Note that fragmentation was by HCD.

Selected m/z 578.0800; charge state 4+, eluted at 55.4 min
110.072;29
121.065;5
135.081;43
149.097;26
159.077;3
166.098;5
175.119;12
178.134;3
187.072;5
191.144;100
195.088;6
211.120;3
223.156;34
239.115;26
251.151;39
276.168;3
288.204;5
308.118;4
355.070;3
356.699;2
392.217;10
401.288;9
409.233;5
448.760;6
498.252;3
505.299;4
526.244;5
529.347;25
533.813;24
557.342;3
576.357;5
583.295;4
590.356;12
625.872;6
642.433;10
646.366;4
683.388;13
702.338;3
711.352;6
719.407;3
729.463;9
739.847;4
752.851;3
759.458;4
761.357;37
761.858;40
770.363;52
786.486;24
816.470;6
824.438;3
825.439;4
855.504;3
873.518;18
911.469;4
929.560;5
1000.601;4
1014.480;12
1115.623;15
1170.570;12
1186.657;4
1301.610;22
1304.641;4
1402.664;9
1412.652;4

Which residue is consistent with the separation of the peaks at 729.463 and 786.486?
Here the gap is 57.023, a match for glycine (G) with its residue mass of 57.021.

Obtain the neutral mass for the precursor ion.
The m/z less the proton mass (1.00728), all multiplied by 4, is 2308.291 Da.

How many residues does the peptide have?
It has 23 residues.

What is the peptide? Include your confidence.
1) HIPVAGHALLGLADASGSIQLLR 0.90

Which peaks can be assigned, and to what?
imm H 110.07 | y1 175.12 | a2 223.16 | b2 251.15 | y2 288.20 | b7²⁺ 356.70 | b8²⁺ 392.22 | y3 401.29 | b9²⁺ 448.76 | b10²⁺ 505.30 | y4 529.35 | b11²⁺ 533.81 | b12²⁺ 590.36 | b13²⁺ 625.87 | y5 642.43 | b14²⁺ 683.39 | y6 729.46 | y7 786.49 | b18-H2O²⁺ 825.44 | y8-H2O 855.50 | y8 873.52